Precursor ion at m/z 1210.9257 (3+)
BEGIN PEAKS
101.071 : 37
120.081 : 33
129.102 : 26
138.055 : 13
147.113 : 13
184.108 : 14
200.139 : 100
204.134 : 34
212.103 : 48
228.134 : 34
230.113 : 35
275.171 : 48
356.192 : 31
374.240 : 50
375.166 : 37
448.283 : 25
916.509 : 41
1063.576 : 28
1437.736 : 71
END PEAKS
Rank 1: NIQFNYPHTSVTDVTQNSFPNYFGGSEIVVAGK (confidence 0.90)
Formula: C164H240N42O52
Precursor mass error: +3.5 ppm
Matched intensity: 95%
Bonds covered: 9 of 32
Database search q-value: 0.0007
Residues whose order the peaks leave open: N1-I2, F4-F19, P20-Y22, G24-V29
Peak assignments: 200.139 a2, 1437.736 y14, 374.240 y4, 212.103 int. PN, 275.171 y3, 916.509 y10, 101.071 immonium Q, 375.166 int. NYP, 230.113 int. TQ, 204.134 y2, 228.134 b2, 120.081 immonium F, 356.192 b3, 1063.576 y11, 129.102 y1-H2O, 184.108 int. PN-CO, 147.113 y1

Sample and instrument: Sampled organism(s): Equus caballus. Sample conditions: material: synovial fluid; extract: ProteoMiner depleted. For digestion, trypsin was used. Instrument of acquisition: Q Exactive.